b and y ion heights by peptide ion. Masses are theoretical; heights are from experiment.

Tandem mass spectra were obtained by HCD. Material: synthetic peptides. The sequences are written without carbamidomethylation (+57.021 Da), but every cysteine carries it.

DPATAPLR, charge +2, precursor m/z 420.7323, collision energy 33
175.1190=45 <y1>|213.0870=40 <b2>|284.1241=22 <b3>|288.2030=7 <y2>|363.2189=8 <y7++>
385.1718=5 <b4>|385.2558=51 <y3>|456.2929=51 <y4>|557.3406=100 <y5>|628.3777=82 <y6>
725.4304=3 <y7>

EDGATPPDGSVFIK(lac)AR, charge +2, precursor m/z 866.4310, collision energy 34
175.1190=28 <y1>|245.0768=3 <b2>|246.1561=4 <y2>|302.0983=6 <b3>|373.1354=5 <b4>
446.2722=8 <y3>|474.1831=3 <b5>|559.3562=6 <y4>|581.3168=14 <y10++>|629.8431=100 <y11++>
706.4246=11 <y5>|805.4930=6 <y6>|892.5251=3 <y7>|949.5466=28 <y8>|1064.5735=18 <y9>
1161.6262=43 <y10>|1258.6790=74 <y11>|1359.7267=5 <y12>

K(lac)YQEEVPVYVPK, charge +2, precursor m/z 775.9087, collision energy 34
147.1128=34 <y1>|244.1656=100 <y2>|343.2340=16 <y3>|364.1867=32 <b2>|492.2453=33 <b3>
506.2973=14 <y4>|621.2878=7 <b4>|702.4185=55 <y6>|849.3989=12 <b6>|946.4517=7 <b7>
1059.5721=20 <y9>|1187.6306=17 <y10>|1208.5834=6 <b9>|1350.6940=9 <y11>